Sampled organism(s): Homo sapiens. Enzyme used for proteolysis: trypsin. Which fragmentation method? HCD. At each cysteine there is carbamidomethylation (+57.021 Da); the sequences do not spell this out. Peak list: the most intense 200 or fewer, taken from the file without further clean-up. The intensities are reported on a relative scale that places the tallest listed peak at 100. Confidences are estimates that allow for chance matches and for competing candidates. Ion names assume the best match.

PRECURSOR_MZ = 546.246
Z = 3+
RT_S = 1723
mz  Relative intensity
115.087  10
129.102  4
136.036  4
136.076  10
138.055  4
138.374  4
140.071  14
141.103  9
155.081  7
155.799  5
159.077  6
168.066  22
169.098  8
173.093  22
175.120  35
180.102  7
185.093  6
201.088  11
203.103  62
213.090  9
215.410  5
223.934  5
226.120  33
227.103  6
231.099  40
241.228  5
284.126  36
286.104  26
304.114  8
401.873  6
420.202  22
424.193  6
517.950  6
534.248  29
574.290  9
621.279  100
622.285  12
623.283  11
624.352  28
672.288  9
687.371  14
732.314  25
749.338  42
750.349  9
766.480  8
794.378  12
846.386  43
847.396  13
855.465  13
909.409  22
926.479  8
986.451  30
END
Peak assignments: 159.077 [internal-GT] | 175.120 [y_1] | 203.103 [a_2] | 213.090 [b_2-H2O] | 226.120 [internal-PQ] | 231.099 [b_2] | 286.104 [internal-TDS-H2O] | 304.114 [internal-TDS] | 420.202 [y_4] | 534.248 [y_5] | 621.279 [y_6] | 622.285 [y_6 M+1] | 672.288 [b_7-H2O] | 732.314 [y_7-NH3] | 749.338 [y_7] | 846.386 [y_8] | 847.396 [y_8 M+1] | 986.451 [y_10-H2O]
Interpretation: TETDSVGTPQSNGGMR 0.90
Chemical formula: C63H105N21O28S | Monoisotopic mass: 1635.7159 Da | Share of listed intensity explained: 60% | Cleavages seen: 7 of 15 | Protein match: Rac GTPase-activating protein 1 (RACGAP1, Q9H0H5) | Location: 270-285 | Species: Homo sapiens | Order taken from the database: T1-E2, T3-T8, G13-M15